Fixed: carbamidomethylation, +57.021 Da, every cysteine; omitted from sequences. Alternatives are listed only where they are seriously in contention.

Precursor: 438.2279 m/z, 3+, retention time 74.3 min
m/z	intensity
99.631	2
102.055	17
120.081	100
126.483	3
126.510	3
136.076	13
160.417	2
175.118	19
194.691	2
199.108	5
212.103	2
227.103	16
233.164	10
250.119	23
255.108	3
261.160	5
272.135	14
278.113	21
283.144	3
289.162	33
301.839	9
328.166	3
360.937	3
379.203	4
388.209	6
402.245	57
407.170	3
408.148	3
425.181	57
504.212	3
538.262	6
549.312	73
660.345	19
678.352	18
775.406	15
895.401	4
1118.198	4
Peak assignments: 175.12 (y1 +R) | 289.16 (y2 +N) | 402.25 (y3 +L) | 549.31 (y4 +F) | 678.35 (y5 +E) | 775.41 (y6 +P) | 388.21 (y6++) | 278.11 (b2 +NY) | 425.18 (b3 +F) | 538.26 (b4 +L) | 272.14 (y2-NH3) | 660.35 (y5-H2O) | 379.20 (y6-H2O++) | 407.17 (b3-H2O) | 250.12 (a2) | 199.11 (PE-CO internal) | 227.10 (PE internal) | 233.16 (FL-CO internal) | 261.16 (FL internal) | 102.06 (E immonium) | 120.08 (F immonium) | 136.08 (Y immonium)
Plausible peptides:
* NYFLPEFLNR	high, 99%
Modified residues: none
Molecular formula: C63H89N15O16
Matched intensity: 91%
Protein: Clp R domain-containing protein (SMACR_08097, A0A8S8ZQW4)
Neutral mass: 1311.662 Da
Order taken from the database: N1-Y2

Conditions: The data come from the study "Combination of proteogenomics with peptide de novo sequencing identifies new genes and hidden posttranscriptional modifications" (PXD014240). Source organism: Sordaria macrospora. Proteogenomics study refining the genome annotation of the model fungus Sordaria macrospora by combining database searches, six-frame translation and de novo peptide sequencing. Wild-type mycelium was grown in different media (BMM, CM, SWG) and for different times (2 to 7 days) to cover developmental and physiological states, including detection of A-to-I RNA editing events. The sample: strain: R19027 (wild type); genotype: wild type; genome: PRJNA391581; material: mycelium; time: 7 days; medium: BMM liquid medium; method: trypsin digestion, pH 8. For digestion, trypsin was used.